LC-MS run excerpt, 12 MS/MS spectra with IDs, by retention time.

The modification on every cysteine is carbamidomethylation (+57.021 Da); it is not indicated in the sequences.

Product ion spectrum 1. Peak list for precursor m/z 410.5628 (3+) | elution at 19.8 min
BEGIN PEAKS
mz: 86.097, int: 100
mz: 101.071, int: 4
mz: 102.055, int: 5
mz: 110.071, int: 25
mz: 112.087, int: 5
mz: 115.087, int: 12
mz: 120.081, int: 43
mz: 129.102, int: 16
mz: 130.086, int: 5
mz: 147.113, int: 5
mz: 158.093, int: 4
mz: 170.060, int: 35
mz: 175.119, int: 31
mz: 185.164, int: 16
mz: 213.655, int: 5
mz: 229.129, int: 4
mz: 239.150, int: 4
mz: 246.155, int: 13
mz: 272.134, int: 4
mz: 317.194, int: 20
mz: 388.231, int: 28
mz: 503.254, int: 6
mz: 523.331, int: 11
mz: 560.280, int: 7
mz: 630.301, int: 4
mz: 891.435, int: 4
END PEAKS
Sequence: LVRPGFGDAAAR (firm)
Elemental formula: C54H88N18O15
Peak identities: imm L/I 86.097 | imm R-NH3 112.087 | imm F 120.081 | y1-NH3 158.093 | y1 175.119 | a2 185.164 | y2-NH3 229.129 | y2 246.155 | y6-NH3 2+ 272.134 | y3 317.194 | y4 388.231 | y5 503.254 | b5 523.331 | y6 560.280

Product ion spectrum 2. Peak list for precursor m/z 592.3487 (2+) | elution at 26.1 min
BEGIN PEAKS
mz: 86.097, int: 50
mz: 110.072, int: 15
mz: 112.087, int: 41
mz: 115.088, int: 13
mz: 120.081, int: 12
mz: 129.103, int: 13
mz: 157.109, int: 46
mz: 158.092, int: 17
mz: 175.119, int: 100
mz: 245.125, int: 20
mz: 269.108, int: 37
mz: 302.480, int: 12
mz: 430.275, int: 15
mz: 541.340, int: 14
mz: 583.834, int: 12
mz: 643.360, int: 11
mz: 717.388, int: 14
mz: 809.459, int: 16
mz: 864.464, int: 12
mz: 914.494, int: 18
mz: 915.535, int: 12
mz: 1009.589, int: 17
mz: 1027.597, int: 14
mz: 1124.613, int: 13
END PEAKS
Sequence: RLSALGPGGLSR (good)
Elemental formula: C50H90N18O15
Peak identities: imm L/I 86.097 | imm R-NH3 112.087 | y1-H2O 157.109 | y1-NH3 158.092 | y1 175.119 | y2-NH3 245.125 | b5 541.340 | precursor-NH3 2+ 583.834 | y7 643.360 | b9 809.459 | y10 914.494 | b11 1009.589 | y11 1027.597

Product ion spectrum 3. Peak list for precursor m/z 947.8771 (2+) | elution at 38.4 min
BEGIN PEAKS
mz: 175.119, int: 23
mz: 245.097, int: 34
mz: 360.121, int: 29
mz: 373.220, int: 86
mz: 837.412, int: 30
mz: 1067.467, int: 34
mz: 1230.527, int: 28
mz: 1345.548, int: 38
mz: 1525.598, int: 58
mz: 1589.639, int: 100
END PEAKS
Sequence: ASM[Oxidation]PM[Oxidation]DYDDTESFPTR (good)
Elemental formula: C78H115N19O32S2
Peak identities: y1 175.119 | internal-M[Oxidation]P 245.097 | internal-PM[Oxidation]D 360.121 | y3 373.220 | y7 837.412 | y9 1067.467 | y10 1230.527 | y11 1345.548 | y13 1589.639

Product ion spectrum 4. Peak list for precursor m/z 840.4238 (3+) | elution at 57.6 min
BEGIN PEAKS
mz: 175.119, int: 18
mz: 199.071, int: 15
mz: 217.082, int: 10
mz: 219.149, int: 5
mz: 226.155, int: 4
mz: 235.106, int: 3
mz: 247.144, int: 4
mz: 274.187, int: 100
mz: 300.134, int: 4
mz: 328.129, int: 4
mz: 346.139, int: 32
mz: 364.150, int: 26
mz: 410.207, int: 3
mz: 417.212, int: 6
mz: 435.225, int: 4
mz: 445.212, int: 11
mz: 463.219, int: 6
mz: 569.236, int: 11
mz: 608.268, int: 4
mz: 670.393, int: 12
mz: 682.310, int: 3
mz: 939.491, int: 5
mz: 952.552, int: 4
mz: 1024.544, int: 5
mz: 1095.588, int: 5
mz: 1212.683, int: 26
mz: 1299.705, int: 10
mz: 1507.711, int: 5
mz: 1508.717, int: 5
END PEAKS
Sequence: ESFVYIGDTAHSPYGPKPIADVR (good)
Elemental formula: C115H171N29O35
Peak identities: y1 175.119 | b2-H2O 199.071 | b2 217.082 | internal-FV-CO 219.149 | internal-PK 226.155 | internal-SF 235.106 | internal-FV 247.144 | y2 274.187 | b3-H2O 346.139 | b3 364.150 | internal-FVY 410.207 | a4 435.225 | b4-H2O 445.212 | b4 463.219 | b5-H2O 608.268 | y6 670.393 | y9 952.552 | y11 1212.683 | y12 1299.705

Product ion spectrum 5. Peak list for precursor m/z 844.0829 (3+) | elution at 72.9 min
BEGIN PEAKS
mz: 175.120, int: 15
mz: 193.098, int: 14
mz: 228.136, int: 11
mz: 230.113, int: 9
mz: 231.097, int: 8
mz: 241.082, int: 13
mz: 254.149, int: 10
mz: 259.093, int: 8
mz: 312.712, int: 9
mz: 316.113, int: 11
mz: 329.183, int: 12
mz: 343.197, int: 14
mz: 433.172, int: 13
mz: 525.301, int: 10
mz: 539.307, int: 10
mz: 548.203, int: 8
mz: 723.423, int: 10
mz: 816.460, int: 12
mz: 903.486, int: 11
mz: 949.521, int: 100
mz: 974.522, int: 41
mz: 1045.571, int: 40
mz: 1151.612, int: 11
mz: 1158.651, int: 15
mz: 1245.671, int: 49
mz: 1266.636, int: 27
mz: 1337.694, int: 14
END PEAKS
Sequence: EEGYSVSTLNLADTTPEAIGHAVR (good)
Elemental formula: C108H172N30O40
Peak identities: y1 175.120 | internal-LN 228.136 | a2 231.097 | b2-H2O 241.082 | b2 259.093 | b3 316.113 | internal-TLN 329.183 | y5 539.307 | b5-H2O 548.203 | y7 723.423 | y9 949.521 | y19-NH3 2+ 974.522 | y11 1151.612 | y12 1266.636 | y13 1337.694

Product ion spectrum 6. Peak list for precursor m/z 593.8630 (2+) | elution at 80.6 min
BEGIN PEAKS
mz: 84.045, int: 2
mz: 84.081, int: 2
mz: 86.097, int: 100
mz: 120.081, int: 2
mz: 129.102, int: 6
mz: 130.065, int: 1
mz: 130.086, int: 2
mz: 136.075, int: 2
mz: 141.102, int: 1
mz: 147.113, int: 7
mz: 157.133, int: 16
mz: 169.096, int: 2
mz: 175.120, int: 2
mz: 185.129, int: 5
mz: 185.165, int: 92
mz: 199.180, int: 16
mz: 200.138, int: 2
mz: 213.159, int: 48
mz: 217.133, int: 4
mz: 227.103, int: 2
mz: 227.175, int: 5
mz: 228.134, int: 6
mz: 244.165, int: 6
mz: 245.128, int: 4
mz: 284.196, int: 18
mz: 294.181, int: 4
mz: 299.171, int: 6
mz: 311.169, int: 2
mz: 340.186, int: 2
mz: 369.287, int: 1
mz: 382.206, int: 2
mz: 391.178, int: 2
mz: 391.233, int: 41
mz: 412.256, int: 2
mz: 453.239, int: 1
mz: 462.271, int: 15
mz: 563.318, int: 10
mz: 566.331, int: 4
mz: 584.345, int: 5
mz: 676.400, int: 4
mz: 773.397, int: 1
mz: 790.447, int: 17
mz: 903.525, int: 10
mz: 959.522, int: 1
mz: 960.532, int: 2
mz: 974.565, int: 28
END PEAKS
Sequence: VIAINLTAPFK (firm)
Elemental formula: C57H95N13O14
Peak identities: imm K-NH3 84.081 | imm L/I 86.097 | imm F 120.081 | y1-H2O 129.102 | y1-NH3 130.086 | internal-AP-CO 141.102 | y1 147.113 | internal-IA-CO 157.133 | internal-AP 169.096 | internal-IA 185.129 | a2 185.165 | internal-IN-CO 200.138 | b2 213.159 | internal-PF-CO 217.133 | internal-IN 228.134 | internal-PF 245.128 | b3 284.196 | y2 294.181 | internal-AIN 299.171 | y3 391.233 | internal-IAIN 412.256 | y4 462.271 | y5 563.318 | y6 676.400 | y7 790.447 | y8 903.525 | y9 974.565

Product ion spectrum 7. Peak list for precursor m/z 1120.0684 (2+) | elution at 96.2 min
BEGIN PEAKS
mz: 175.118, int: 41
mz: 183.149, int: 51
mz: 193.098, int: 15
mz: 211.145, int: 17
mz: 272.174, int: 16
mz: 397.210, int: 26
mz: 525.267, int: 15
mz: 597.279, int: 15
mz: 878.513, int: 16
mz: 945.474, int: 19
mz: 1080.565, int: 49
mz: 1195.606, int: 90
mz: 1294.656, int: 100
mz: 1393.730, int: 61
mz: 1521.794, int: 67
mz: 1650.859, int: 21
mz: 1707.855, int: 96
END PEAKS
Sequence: GYTPIGEQVVDSDVYSQLLR (good)
Elemental formula: C99H155N25O34
Peak identities: y1 175.118 | internal-PI-CO 183.149 | a2 193.098 | internal-PI 211.145 | internal-PIGE 397.210 | internal-PIGEQ 525.267 | y7 878.513 | b9 945.474 | y9 1080.565 | y10 1195.606 | y11 1294.656 | y12 1393.730 | y13 1521.794 | y14 1650.859 | y15 1707.855

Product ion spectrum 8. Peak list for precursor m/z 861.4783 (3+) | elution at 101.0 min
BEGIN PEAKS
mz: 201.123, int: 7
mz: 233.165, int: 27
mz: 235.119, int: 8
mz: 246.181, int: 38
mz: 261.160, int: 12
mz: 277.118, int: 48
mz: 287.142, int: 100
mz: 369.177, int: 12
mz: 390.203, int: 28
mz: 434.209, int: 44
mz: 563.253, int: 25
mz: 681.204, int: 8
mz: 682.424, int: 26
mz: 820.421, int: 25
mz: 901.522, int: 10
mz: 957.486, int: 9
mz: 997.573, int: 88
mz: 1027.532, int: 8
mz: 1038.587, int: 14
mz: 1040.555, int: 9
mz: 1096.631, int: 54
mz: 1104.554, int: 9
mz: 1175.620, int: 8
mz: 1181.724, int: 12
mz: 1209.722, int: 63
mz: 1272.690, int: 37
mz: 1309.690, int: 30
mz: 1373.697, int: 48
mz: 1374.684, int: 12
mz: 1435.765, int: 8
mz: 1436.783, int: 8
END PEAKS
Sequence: IRDLALLSDVLPTAFHGLM[Oxidation]EAGVK (good)
Elemental formula: C116H192N30O34S
Peak identities: internal-LS 201.123 | y2 246.181 | b6 682.424 | y8 820.421 | y9 957.486 | b9 997.573 | b19 2+ 1040.555 | b10 1096.631 | y10 1104.554 | a11 1181.724 | b11 1209.722 | y13-CH4SO 1309.690 | y13 1373.697

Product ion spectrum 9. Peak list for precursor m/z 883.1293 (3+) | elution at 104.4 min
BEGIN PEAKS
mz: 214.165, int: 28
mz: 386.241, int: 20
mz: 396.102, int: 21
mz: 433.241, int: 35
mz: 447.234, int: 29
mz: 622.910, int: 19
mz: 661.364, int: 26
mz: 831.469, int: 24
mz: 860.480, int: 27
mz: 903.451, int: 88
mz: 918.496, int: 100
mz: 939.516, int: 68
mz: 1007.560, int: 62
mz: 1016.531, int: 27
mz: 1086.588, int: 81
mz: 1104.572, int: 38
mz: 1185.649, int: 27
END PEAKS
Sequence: KAVSPDEVLFVIDAM[Oxidation]IGQDAVNTAK (good)
Elemental formula: C116H191N29O39S
Peak identities: b4 386.241 | y4 433.241 | y9 903.451 | b9 939.516 | y10 1016.531 | b10 1086.588 | b11 1185.649

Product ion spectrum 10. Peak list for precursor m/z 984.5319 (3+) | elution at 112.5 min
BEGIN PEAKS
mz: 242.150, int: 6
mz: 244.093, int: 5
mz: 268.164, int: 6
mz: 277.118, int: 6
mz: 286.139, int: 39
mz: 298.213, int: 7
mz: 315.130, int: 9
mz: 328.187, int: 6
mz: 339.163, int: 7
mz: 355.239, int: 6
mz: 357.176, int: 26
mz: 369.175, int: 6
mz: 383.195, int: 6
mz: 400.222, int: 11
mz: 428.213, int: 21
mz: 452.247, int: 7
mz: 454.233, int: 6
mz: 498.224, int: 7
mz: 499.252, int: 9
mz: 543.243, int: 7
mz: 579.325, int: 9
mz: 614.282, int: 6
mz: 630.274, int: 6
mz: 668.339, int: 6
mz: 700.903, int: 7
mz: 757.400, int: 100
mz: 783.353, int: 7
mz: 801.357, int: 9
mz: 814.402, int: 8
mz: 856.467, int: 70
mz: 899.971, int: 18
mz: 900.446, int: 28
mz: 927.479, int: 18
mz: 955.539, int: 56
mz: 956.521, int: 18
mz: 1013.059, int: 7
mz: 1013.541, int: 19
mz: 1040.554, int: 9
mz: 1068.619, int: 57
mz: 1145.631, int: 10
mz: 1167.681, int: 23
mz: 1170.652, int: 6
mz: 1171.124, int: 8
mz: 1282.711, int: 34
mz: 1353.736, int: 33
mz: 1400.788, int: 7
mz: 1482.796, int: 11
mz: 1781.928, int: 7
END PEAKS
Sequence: IALGDAADSLLLPDADVRPQVLELSGFR (good)
Elemental formula: C131H215N35O42
Peak identities: b3 298.213 | b4 355.239 | b5-H2O 452.247 | y5 579.325 | y12 2+ 700.903 | b9 814.402 | y16 2+ 899.971 | b10 927.479 | y17 2+ 956.521 | y18 2+ 1013.059 | b11 1040.554 | y10 1145.631 | y21 2+ 1170.652 | y12 1400.788 | y16-NH3 1781.928

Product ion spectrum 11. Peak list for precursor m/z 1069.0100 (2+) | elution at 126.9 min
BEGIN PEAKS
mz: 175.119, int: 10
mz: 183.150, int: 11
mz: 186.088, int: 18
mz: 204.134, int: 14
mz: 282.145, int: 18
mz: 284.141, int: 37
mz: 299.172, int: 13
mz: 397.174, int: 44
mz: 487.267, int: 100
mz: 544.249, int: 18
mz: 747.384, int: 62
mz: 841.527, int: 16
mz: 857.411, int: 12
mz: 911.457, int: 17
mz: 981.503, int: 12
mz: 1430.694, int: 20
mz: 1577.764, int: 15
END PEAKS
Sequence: QGLDFFTEAFAYPYPWGK (good)
Elemental formula: C106H137N21O27
Peak identities: b2 186.088 | y2 204.134 | b3-NH3 282.145 | internal-PW 284.141 | b3 299.172 | b4-NH3 397.174 | y4 487.267 | y6 747.384

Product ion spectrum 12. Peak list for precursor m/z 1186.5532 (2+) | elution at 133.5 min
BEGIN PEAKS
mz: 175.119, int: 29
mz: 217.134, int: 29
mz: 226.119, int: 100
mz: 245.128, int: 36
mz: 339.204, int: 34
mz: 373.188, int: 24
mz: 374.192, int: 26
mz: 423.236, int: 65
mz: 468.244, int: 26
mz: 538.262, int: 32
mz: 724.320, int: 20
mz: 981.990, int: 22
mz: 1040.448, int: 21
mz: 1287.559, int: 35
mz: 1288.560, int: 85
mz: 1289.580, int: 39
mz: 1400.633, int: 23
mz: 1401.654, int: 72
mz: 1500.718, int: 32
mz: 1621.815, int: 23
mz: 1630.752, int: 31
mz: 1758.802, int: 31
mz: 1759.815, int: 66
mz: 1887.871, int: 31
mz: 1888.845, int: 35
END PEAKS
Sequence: FPQIEEEVLTFWEADDTFR (good)
Elemental formula: C110H154N24O35
Peak identities: y1 175.119 | a2 217.134 | b2 245.128 | internal-PQI 339.204 | b3 373.188 | y3 423.236 | internal-PQIE 468.244 | y4 538.262 | y6 724.320 | y10 1287.559 | y11 1400.633 | b13-H2O 1630.752

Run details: The biological source of the sample is Microbacterium sp. Digestion protease: trypsin. The spectra were recorded on Q Exactive HF.